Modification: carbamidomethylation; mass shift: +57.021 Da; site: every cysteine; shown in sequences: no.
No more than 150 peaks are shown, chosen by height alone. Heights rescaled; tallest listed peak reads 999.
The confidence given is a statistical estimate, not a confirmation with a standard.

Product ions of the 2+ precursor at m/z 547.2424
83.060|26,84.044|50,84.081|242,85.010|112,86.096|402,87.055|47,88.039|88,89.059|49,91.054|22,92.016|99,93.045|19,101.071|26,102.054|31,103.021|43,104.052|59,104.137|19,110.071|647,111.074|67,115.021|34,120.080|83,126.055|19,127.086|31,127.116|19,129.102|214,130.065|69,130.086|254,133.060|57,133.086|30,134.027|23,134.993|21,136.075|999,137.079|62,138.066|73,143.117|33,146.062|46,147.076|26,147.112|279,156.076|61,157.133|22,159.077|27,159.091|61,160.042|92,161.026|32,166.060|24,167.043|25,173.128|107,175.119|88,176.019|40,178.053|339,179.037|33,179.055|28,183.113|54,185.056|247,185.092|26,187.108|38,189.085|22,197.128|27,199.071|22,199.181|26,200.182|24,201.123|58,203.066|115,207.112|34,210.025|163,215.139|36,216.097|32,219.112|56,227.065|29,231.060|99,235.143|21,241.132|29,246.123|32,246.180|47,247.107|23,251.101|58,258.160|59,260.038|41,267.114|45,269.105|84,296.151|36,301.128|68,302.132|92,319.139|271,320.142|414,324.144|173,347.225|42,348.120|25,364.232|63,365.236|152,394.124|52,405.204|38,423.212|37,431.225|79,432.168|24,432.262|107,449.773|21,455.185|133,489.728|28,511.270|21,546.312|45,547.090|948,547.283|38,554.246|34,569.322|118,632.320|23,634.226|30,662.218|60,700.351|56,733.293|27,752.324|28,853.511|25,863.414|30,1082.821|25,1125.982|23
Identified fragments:
* 84.081 = immonium K-NH3
* 88.039 = a1
* 104.052 = immonium M
* 110.071 = immonium H
* 111.074 = immonium H isotope
* 129.102 = y1-H2O
* 130.086 = y1-NH3
* 136.075 = immonium Y
* 137.079 = immonium Y isotope
* 147.112 = y1
* 159.091 = immonium W
* 203.066 = a2
* 231.060 = b2
* 246.180 = y2
* 394.124 = b3
* 423.212 = internal-HWV
* 432.168 = internal-YMH
* 432.262 = y3
* 455.185 = internal-MHW
* 489.728 = y7++
* 569.322 = y4
* 634.226 = a5
* 662.218 = b5
* 700.351 = y5
* 863.414 = y6
Likeliest peptide: DDYMHWVK (prob. 99%)
Elemental formula: C50H68N12O14S; Monoisotopic mass: 1092.4699 Da; Backbone bonds with an ion: 7 of 7; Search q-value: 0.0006

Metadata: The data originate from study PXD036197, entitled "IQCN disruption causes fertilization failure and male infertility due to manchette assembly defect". The origin of the sample is Mus musculus. Sample details: strain: C57BL/6J; material: testis; time: 8 weeks of age; extract: calmodulin immunoprecipitation eluate. The peptides result from digestion with trypsin. Spectra were acquired on Q Exactive HF. Where isotope peaks gave a fragment's charge, it was converted to its singly charged m/z.